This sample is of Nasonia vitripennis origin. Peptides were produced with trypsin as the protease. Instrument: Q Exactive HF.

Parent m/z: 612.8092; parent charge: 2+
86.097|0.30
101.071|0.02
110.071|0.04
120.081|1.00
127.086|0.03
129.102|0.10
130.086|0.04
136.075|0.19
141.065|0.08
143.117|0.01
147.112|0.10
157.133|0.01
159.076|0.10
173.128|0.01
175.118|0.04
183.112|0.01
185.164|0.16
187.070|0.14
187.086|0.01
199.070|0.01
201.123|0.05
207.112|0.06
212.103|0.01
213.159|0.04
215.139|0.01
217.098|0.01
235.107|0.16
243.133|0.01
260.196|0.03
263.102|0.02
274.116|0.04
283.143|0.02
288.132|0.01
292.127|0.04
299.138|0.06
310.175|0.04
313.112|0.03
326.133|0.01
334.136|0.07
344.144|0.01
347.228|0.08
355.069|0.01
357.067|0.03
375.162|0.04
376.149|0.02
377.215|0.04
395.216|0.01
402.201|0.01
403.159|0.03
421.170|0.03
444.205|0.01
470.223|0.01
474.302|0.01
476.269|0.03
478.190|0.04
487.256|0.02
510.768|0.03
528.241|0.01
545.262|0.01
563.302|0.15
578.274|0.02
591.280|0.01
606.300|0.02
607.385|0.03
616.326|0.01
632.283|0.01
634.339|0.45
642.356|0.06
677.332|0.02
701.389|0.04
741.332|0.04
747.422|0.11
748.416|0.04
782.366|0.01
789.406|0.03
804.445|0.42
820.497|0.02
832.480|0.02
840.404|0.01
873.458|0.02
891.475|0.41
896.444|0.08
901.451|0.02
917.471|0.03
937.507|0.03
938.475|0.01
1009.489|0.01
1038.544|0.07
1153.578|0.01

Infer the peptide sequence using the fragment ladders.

The precursor, m/z 612.8092 with charge state 2+, has neutral mass 1223.604 Da.

y ions read from the C-terminal end; the starting point is water plus a proton (19.018):
y1 147.112: +128.094 = K
y2 260.196: +113.084 = L/I
y3 347.228: +87.032 = S
y4 476.269: +129.041 = E
y5 563.302: +87.033 = S
y6 634.339: +71.037 = A
y7 747.422: +113.083 = L/I
y8 804.445: +57.023 = G
y9 891.475: +87.030 = S
y10 1038.544: +147.069 = F
y11 1153.578: +115.034 = D
Last y -> MH+ (whole peptide): 71.03 = A

b-ion series, N-terminus onward, starting at 1.007 (a proton):
b(n) 187.070: +186.063 = possibly W, or A + D, or E + G
b(n) 334.136: +147.066 = F
b(n) 421.170: +87.034 = S
b(n) 478.190: +57.020 = G
b(n) 591.280: +113.090 = L/I

Result: ADFSGIASESLK, 1223.603 Da (calculated). The mass differences alone cannot distinguish L from I.

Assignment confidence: 0.99
Assigned peaks: 147.112 is y1, 260.196 is y2, 347.228 is y3, 476.269 is y4, 563.302 is y5, 634.339 is y6, 747.422 is y7, 804.445 is y8, 891.475 is y9, 1038.544 is y10, 1153.578 is y11, 187.070 is b2, 334.136 is b3, 421.170 is b4, 478.190 is b5, 591.280 is b6, 129.102 is y1-H2O, 130.086 is y1-NH3, 616.326 is y6-H2O, 873.458 is y9-H2O, 510.768 is y10-H2O++, 403.159 is b4-H2O, 159.076 is a2, 173.128 is int(SL-CO), 183.112 is int(SL-H2O), 201.123 is int(SL), 207.112 is int(FS-CO), 217.098 is int(FS-H2O), 235.107 is int(FS), 263.102 is int(DF), 274.116 is int(FSG-H2O), 292.127 is int(FSG), 86.097 is imm L/I, 120.081 is imm F